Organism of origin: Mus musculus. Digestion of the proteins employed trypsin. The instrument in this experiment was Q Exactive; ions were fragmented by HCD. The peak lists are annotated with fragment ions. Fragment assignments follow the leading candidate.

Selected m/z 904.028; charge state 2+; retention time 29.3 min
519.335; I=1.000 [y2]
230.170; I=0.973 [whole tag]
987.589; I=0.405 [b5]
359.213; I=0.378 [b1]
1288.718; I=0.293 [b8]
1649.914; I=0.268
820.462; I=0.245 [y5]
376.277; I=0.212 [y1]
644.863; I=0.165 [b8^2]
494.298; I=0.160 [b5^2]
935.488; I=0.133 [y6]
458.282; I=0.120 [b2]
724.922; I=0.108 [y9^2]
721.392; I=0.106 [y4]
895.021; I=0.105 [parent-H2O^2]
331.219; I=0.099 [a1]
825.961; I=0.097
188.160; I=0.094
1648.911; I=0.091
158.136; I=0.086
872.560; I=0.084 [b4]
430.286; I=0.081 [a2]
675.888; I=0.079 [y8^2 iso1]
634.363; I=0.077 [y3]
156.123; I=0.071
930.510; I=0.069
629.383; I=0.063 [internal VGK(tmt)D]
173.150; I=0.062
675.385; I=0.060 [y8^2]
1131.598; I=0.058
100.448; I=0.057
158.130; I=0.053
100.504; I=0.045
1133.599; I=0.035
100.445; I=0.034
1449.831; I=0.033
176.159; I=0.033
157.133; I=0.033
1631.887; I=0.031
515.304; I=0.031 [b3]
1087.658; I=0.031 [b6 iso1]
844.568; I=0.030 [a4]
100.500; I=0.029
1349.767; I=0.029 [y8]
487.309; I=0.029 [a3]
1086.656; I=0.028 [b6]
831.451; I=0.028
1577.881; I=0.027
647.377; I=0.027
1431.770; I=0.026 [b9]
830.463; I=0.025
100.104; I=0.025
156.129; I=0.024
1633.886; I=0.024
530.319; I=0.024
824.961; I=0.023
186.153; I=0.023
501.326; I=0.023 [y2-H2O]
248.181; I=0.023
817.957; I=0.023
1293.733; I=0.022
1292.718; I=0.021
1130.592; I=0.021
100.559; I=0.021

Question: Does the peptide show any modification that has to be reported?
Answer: Modified: yes (a TMT 6/10/11-plex tag on the N-terminus, a TMT 6/10/11-plex tag on K4, methylation on E9 and a TMT 6/10/11-plex tag on K10).

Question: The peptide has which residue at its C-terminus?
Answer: K, lysine.

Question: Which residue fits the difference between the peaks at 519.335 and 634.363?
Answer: Delta = 115.028; match: aspartate (D) (residue mass 115.027).

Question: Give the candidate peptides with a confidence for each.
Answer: (tmt)-EVGK(tmt)DVSDE(me)K(tmt)
Conf.: 0.90